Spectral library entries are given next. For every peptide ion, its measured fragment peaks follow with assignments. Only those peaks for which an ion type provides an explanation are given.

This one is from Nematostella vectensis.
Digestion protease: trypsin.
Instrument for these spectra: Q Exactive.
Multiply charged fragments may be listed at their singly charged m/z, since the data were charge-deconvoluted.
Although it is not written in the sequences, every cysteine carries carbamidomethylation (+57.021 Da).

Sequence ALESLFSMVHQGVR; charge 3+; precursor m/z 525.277
110.072   10 imm H
120.081   52 imm F
157.134   100 a2
173.129   22 int. SL-CO
175.119   16 y1
183.113   2 int. SL-H2O
185.129   38 b2
189.087   6 int. ES-CO
191.084   2 int. SM-CO
199.071   11 int. ES-H2O
201.124   15 int. SL
207.113   4 int. FS-CO
215.139   5 int. LE-CO
217.082   10 int. ES
219.080   4 int. SM
233.165   10 int. LF-CO
235.109   6 int. FS
243.134   5 int. LE
261.160   4 int. LF
312.156   13 int. LES-H2O
314.171   4 b3
330.164   5 int. LES
331.209   14 y3
383.192   2 b4-H2O
413.721   6 y7++
459.269   19 y4
521.766   5 y9-H2O++
596.327   63 y5
695.397   31 y6
826.434   22 y7
913.467   87 y8
1060.536   74 y9
1156.596   5 y10-NH3
1242.644   3 y11-H2O
1260.650   21 y11
1371.683   19 y12-H2O
Estimated confidence: confident

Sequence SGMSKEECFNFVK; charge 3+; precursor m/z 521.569
117.066   25 a2
120.081   69 imm F
129.102   100 y1-H2O
130.086   25 y1-NH3
133.043   9 imm C(cam)
145.061   26 b2
147.113   42 y1
246.181   11 y2
507.292   7 y4
654.359   14 y5
729.333   6 y12-H2O++
814.395   8 y6
943.439   13 y7
1072.473   31 y8
1200.570   14 y9
1287.597   68 y10
1418.646   19 y11
1475.667   29 y12
Estimated confidence: confident

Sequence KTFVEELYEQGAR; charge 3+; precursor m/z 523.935
120.081   27 imm F
129.066   6 int. GA
136.076   100 imm Y
158.093   6 y1-NH3
175.119   26 y1
249.123   2 int. TF
265.118   7 int. YE-CO
286.150   6 y3-NH3
293.113   11 int. YE
303.177   37 y3
413.228   6 y4-H2O
414.207   12 y4-NH3
431.235   43 y4
476.286   6 b4
542.266   16 y5-H2O
560.278   58 y5
605.331   8 b5
706.315   3 y6-NH3
723.341   46 y6
734.371   30 b6
829.444   5 b7-H2O
836.430   6 y7
847.455   27 b7
Estimated confidence: confident

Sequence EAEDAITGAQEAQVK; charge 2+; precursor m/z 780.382
129.102   11 y1-H2O
130.086   6 y1-NH3
147.112   9 y1
173.092   9 a2
183.076   12 b2-H2O
201.087   13 b2
246.180   6 y2
298.102   8 int. AED-H2O
312.117   8 b3-H2O
316.114   17 int. AED
330.127   3 b3
374.239   6 y3
387.150   11 int. AEDA
427.146   31 b4-H2O
429.196   3 int. EDAI
445.157   4 b4
445.275   10 y4
498.183   19 b5-H2O
516.194   17 b5
702.375   7 y6
830.436   41 y8
931.483   100 y9
1044.570   34 y10
1115.587   9 y11
1230.625   5 y12
Estimated confidence: confident